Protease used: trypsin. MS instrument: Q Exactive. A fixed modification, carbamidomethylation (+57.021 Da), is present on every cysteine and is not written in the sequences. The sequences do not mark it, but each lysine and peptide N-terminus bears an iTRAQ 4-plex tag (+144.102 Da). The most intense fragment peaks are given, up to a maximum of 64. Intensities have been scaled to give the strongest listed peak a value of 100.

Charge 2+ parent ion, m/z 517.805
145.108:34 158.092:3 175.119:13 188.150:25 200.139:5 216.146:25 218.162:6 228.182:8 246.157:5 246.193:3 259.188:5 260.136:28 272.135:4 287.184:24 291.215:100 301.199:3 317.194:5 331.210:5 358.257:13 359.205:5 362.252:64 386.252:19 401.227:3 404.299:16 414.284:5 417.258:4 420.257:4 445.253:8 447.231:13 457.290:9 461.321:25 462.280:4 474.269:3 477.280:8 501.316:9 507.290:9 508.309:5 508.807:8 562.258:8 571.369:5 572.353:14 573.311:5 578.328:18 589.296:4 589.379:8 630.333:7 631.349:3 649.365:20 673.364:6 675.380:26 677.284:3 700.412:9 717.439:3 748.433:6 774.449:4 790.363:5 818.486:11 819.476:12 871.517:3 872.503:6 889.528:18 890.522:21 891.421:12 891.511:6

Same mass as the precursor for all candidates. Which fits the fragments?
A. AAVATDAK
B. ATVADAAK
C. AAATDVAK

Candidate A.

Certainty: 0.99
Assigned peaks:
y1: 291.215
y2: 362.252
y3: 477.280
y4: 578.328
y5: 649.365
y6: 748.433
y7: 819.476
b1: 216.146
b2: 287.184
b3: 386.252
b4: 457.290
b6: 673.364
y5-H2O: 631.349
a1: 188.150
a2: 259.188
a3: 358.257
p-H2O++: 508.807
whole tag: 145.108